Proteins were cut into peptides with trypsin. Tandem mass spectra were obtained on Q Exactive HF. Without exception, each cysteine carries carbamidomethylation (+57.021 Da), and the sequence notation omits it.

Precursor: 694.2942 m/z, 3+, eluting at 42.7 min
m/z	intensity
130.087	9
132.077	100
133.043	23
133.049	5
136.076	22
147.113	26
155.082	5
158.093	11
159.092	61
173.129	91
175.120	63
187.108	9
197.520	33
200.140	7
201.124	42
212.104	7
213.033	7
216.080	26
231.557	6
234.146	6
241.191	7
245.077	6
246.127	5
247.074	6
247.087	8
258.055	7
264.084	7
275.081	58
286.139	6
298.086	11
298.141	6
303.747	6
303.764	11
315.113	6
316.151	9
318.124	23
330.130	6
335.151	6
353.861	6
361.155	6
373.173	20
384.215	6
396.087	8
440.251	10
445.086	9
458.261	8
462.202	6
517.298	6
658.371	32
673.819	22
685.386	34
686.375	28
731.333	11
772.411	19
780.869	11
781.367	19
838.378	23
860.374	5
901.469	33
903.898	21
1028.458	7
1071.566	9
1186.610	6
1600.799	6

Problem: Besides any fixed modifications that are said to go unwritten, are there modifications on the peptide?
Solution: Nope.

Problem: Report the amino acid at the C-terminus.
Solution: R, arginine.

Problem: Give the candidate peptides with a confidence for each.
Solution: NCMDVDECERNPLLCR
Confidence: high
Also possible: none

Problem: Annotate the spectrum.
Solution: C(cam) immonium 133.043; y1-NH3 158.093; y1 175.120; a2 247.087; b2-NH3 258.055; b2 275.081; y2-NH3 318.124; int DVD 330.130; y2 335.151; y5 658.371; y10(2+) 673.819; y11(2+) 731.333; y6 772.411; y12(2+) 780.869; y12(2+) M+1 781.367; y13(2+) 838.378; y14(2+) 903.898

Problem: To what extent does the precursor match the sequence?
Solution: A theoretical m/z of 694.2938 puts the error at +0.6 ppm.

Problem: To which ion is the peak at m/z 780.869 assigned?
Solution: m/z 780.869 represents y12(2+), namely the last 12 residues (VDECERNPLLCR), charge 2+.

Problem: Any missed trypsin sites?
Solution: 1, after R10.